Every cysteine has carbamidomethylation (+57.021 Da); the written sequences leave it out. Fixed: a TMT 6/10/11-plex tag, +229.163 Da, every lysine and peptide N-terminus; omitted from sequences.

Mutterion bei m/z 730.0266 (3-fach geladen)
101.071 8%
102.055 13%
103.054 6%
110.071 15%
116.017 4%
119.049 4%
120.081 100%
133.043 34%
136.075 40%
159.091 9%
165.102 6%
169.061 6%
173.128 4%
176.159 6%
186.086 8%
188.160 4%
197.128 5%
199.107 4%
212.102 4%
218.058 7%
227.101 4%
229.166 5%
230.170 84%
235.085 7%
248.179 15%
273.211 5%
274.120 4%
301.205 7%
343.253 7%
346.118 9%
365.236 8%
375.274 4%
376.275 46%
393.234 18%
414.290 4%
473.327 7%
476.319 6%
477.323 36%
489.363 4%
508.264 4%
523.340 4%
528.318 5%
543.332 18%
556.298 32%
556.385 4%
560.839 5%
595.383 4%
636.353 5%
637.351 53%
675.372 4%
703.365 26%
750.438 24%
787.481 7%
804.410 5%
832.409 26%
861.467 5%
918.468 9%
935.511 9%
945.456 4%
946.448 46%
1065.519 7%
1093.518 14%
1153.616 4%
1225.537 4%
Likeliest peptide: YYFENFCGQLCTK
P(correct): 99%
PTMs: only the fixed ones; Molecular formula: C94[13C]8H148N20[15N]2O27S2; Theoretical neutral mass: 2187.0535 Da; Error: +2.1 ppm; Protein: Complement component C6 (C6, Q29RU4); Taxon: Bos taurus
Labelled peaks:
101.071 8% imm(Q)
102.055 13% imm(E)
103.054 6% unassigned
110.071 15% unassigned
116.017 4% unassigned
119.049 4% unassigned
120.081 100% imm(F)
133.043 34% imm(C(cam))
136.075 40% imm(Y)
159.091 9% unassigned
165.102 6% unassigned
169.061 6% unassigned
173.128 4% unassigned
176.159 6% unassigned
186.086 8% GQ internal
188.160 4% unassigned
197.128 5% unassigned
199.107 4% unassigned
212.102 4% unassigned
218.058 7% CG internal
227.101 4% unassigned
229.166 5% unassigned
230.170 84% cleaved tag
235.085 7% unassigned
248.179 15% unassigned
273.211 5% unassigned
274.120 4% LC internal
301.205 7% unassigned
343.253 7% unassigned
346.118 9% CGQ internal
365.236 8% a1
375.274 4% unassigned
376.275 46% y1
393.234 18% b1
414.290 4% unassigned
473.327 7% unassigned
476.319 6% unassigned
477.323 36% y2
489.363 4% unassigned
508.264 4% unassigned
523.340 4% unassigned
528.318 5% unassigned
543.332 18% unassigned
556.298 32% b2
556.385 4% unassigned
560.839 5% unassigned
595.383 4% unassigned
636.353 5% unassigned
637.351 53% y3
675.372 4% a3
703.365 26% b3
750.438 24% y4
787.481 7% unassigned
804.410 5% a4
832.409 26% b4
861.467 5% y5-NH3
918.468 9% unassigned
935.511 9% y6
945.456 4% unassigned
946.448 46% b5
1065.519 7% a6
1093.518 14% b6
1153.616 4% unassigned
1225.537 4% unassigned

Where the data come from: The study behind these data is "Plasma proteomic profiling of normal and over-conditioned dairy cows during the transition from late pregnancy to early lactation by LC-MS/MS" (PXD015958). Taxonomy: Bos taurus. The study asks how the plasma proteome of dairy cows changes during the transition from late pregnancy to early lactation, and whether it differs between over-conditioned (high body condition score) and normal cows. Plasma from 5 cows per group at days -49, +7 and +21 relative to calving was measured by TMT 10plex quantitative proteomics, with a pooled internal standard in each plex. The sample: strain: Holstein; material: blood plasma. Proteins were proteolysed with trypsin. Acquisition was done on Q Exactive Plus.